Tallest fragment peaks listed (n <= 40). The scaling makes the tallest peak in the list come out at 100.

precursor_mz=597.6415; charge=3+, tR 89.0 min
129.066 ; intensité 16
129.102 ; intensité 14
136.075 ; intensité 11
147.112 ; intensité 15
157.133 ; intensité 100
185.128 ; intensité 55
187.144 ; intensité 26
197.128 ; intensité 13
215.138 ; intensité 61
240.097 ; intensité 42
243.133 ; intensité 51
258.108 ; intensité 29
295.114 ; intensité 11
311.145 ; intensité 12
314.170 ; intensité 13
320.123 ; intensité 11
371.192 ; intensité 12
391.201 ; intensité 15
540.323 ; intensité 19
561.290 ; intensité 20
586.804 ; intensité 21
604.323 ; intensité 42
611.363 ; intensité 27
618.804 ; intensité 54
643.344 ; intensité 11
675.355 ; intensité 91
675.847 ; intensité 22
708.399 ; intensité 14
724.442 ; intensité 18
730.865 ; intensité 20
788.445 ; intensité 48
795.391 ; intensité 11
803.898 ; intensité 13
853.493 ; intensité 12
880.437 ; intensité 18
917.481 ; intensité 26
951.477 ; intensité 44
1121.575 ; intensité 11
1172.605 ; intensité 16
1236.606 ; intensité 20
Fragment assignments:
  157.133 a2
  675.355 y6
  215.138 internal LE-CO
  185.128 b2
  618.804 y11 2+
  243.133 internal LE
  788.445 y7
  240.097 internal EQ-H2O
  604.323 y5
  258.108 internal EQ
  611.363 y6-CH4SO
  917.481 y8
  586.804 y11-CH4SO 2+
  561.290 y10 2+
  730.865 y13-NH3 2+
  1236.606 y11
  540.323 y5-CH4SO
  724.442 y7-CH4SO
  129.066 internal AG
  1172.605 y11-CH4SO
  147.112 y1
  391.201 y3
  129.102 y1-H2O
  314.170 b3
  803.898 y14 2+
  853.493 y8-CH4SO
  371.192 internal LEQ
  795.391 y14-NH3 2+
  320.123 internal N(deam)GF
  1121.575 y10
Assignment: ALEQLN(deam)GFELAGRPM(ox)K
Reliability: 0.98
Close rivals: none found
Chemical formula: C78H127N21O25S; Theoretical neutral mass: 1789.9033 Da; Precursor mass error: -0.3 ppm; Matched intensity: 83%; Backbone bonds with an ion: 10 of 15; Protein match: RNA-binding protein 39 (RBM39, Q14498); Observed mass: 1789.903 Da; Residues whose order the peaks leave open: A1-L2, Q4-L5, G7-F8, G12-R13, P14-M15

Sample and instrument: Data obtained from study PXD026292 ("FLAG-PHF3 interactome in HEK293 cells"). In terms of species, the sample is from Homo sapiens. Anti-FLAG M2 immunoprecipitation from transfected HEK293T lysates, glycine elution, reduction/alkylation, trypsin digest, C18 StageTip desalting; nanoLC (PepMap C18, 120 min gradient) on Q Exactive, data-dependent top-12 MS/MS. Sample details: strain: HEK293T; material: cells (anti-FLAG immunoprecipitate); treatment: empty vector control; time: 48 h after transfection; extract: glycine eluate, trypsin digest. Protein digestion was performed with trypsin. Tandem mass spectra were obtained on Q Exactive by means of HCD fragmentation.